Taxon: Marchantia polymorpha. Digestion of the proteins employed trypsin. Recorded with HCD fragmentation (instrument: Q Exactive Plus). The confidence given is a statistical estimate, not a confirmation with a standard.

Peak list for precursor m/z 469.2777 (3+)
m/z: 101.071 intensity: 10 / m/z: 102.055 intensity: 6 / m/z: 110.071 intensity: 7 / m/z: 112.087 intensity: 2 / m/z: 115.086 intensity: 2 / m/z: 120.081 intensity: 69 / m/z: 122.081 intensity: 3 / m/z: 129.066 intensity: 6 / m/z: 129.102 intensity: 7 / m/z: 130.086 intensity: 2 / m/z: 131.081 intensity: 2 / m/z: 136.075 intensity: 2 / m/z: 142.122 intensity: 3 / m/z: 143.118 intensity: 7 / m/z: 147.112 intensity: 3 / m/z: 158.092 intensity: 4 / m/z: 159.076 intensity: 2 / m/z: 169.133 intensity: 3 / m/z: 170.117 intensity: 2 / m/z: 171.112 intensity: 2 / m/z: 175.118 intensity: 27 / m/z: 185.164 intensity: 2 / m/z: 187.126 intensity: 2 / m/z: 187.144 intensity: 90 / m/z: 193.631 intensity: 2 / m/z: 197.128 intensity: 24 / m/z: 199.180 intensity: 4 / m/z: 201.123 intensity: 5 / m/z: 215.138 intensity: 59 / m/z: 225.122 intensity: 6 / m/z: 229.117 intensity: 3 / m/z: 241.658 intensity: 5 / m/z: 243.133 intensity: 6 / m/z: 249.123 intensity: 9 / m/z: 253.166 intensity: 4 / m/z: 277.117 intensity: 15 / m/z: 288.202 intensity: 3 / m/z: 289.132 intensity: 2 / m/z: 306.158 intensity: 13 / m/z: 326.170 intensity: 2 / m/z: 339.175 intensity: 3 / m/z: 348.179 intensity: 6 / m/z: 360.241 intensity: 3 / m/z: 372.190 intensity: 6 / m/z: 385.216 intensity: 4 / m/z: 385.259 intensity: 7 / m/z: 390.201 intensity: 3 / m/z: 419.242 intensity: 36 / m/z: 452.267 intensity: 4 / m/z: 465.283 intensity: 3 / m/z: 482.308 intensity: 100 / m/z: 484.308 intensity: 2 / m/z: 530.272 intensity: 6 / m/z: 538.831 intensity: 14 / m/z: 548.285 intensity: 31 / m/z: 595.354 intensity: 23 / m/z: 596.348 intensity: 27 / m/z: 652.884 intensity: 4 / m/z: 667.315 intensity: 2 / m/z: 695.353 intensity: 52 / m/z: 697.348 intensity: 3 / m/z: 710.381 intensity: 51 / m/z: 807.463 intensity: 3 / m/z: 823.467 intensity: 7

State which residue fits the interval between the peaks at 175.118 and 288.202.
A difference of 113.084 is observed; it matches leucine or isoleucine (L/I), residue mass 113.084.

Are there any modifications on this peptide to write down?
Negative.

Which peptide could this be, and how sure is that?
TLDLRPLDPPIR
Probability correct: 99%

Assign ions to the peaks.
482.308 y4+; 187.144 a2+; 215.138 b2+; 596.348 y10++; 175.118 y1+; 197.128 b2-H2O+; 538.831 y9++; 385.259 y3+; 201.123 int. LD-CO; 241.658 y4++; 385.216 int. DLR; 158.092 y1-NH3+; 652.884 y11++; 807.463 y7+; 288.202 y2+; 465.283 y4-NH3+; 229.117 int. LD; 326.170 int. PLD; 112.087 Imm-R-NH3

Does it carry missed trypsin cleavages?
No, none.

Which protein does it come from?
FHA domain-containing protein (AXG93_1660s1160, A0A176VR41), residues 816 to 827 (other genes whose proteins hold it: 1).